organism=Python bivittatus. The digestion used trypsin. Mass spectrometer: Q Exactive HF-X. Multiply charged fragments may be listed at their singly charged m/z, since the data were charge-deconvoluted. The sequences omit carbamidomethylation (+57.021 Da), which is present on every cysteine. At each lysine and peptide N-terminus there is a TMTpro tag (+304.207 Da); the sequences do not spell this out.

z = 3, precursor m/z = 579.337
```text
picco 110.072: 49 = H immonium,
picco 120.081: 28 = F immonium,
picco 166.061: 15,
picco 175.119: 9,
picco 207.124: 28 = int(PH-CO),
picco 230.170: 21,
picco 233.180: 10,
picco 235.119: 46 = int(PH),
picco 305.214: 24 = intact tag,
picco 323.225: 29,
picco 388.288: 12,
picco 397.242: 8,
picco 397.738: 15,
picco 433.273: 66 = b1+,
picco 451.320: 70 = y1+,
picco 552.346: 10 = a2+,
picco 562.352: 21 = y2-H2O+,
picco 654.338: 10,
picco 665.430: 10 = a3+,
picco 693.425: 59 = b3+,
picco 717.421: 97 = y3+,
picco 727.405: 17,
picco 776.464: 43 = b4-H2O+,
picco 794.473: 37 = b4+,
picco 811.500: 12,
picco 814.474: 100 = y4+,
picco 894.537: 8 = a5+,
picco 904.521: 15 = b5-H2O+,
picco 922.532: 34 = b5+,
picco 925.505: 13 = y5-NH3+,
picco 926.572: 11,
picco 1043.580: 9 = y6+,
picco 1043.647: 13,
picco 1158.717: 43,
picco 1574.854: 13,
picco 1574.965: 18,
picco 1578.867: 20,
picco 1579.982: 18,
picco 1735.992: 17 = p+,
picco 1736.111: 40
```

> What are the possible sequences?
QFLTQPHEK - almost certain